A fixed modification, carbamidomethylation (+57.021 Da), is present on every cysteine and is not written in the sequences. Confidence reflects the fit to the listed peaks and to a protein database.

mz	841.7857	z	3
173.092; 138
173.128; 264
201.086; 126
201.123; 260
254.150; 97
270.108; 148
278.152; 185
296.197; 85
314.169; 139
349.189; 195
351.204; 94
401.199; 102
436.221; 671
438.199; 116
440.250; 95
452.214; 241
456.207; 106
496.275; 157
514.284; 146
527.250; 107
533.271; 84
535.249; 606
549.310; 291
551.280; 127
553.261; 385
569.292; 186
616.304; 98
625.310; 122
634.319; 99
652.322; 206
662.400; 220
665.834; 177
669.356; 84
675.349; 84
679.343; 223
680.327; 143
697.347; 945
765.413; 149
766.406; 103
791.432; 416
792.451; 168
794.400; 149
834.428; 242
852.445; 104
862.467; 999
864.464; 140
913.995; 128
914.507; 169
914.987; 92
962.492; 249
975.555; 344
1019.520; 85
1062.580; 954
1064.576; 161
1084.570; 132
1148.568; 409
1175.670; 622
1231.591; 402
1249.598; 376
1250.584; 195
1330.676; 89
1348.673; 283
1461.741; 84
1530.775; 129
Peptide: LGPTAEQPPAGETVISIAELISAMK [0.99]
Modifications: none | Monoisotopic mass: 2522.3302 Da | Intensity explained: 74% | Backbone bonds with an ion: 18 of 24 | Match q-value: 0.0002 | Protein: Mitochondrial proton/calcium exchanger protein (LETM1, A0A8U0RWH1)
Fragment assignments:
mz,ion
278.152,y2
349.189,y3
436.221,y4
549.310,y5
662.400,y6
791.432,y7
862.467,y8
975.555,y9
1062.580,y10
1175.670,y11
913.995,y18++
440.250,b5
569.292,b6
697.347,b7
794.400,b8
962.492,b10
1019.520,b11
1148.568,b12
1249.598,b13
1348.673,b14
1461.741,b15
351.204,b4-H2O
551.280,b6-H2O
679.343,b7-H2O
680.327,b7-NH3
1231.591,b13-H2O
1330.676,b14-H2O
1530.775,b16-H2O
669.356,a7
766.406,a8
173.092,int(TA)
173.128,int(TV-CO)
201.086,int(AE)
201.123,int(TV)
314.169,int(IAE)
401.199,int(SIAE)
452.214,int(EQPP)
456.207,int(PAGET)
553.261,int(PPAGET)

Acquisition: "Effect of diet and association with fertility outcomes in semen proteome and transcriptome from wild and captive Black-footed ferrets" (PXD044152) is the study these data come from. This one is from Mustela nigripes. The sample: material: semen (pooled by diet group); method: C18 nanoLC 60 min, Orbitrap Exploris 480, data-dependent acquisition. The enzyme used for digestion was trypsin.